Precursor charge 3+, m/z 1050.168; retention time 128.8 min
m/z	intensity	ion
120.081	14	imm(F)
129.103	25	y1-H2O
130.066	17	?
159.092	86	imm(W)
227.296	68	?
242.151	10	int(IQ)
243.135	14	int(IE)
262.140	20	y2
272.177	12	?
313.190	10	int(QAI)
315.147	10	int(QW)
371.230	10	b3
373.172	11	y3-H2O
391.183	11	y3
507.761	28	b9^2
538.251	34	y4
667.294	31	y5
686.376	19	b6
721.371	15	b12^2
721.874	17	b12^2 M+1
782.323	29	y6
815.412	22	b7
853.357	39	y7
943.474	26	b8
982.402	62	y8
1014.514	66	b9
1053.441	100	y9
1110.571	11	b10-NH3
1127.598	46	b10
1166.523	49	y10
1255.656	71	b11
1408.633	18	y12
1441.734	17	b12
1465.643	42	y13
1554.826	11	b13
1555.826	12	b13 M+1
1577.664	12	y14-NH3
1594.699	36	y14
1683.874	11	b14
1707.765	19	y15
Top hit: KIEDSIEQAIQWLEGNQLAEADEFEDK 0.99
Mods: none | Chemical formula: C137H210N34O51 | Calculated monoisotopic mass: 3147.4884 Da | Observed mass: 3147.482 Da | Stretches of unproven order: K1-E3, D4-I6, N16-Q17, D26-K27

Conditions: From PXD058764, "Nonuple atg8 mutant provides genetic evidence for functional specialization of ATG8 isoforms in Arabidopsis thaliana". Organism: Arabidopsis thaliana. Proteins were proteolysed with trypsin. Run on Orbitrap Exploris 480, fragmented with HCD.